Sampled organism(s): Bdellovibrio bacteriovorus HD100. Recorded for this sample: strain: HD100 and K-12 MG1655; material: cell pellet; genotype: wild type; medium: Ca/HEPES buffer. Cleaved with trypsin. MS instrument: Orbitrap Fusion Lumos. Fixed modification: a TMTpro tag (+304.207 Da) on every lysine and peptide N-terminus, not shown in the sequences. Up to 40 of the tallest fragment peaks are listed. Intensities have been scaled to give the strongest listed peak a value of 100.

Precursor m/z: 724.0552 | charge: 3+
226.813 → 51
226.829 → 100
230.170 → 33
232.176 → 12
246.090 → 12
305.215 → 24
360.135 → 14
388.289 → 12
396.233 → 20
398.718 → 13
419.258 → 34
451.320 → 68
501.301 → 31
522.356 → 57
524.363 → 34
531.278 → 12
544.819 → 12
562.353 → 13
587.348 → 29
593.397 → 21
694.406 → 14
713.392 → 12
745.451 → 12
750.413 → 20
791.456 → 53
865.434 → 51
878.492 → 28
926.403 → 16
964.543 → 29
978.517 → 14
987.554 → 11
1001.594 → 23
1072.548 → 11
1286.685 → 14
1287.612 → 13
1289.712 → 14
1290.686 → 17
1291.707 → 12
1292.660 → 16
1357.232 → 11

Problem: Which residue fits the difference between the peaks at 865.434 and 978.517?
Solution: Difference 113.083, in line with leucine or isoleucine (L/I) (residue mass 113.084).

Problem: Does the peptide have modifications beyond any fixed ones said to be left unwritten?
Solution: No modifications to list.

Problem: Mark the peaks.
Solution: 305.215 [tag ion]; 396.233 [y_4++]; 419.258 [b_1]; 451.320 [y_1]; 562.353 [y_2-NH3]; 587.348 [b_3]; 694.406 [y_3]; 750.413 [b_4]; 791.456 [y_4]; 865.434 [b_5]; 878.492 [y_5]; 978.517 [b_6]

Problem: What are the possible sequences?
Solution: NPAYDLTNVSPDQK
Probability correct: 0.90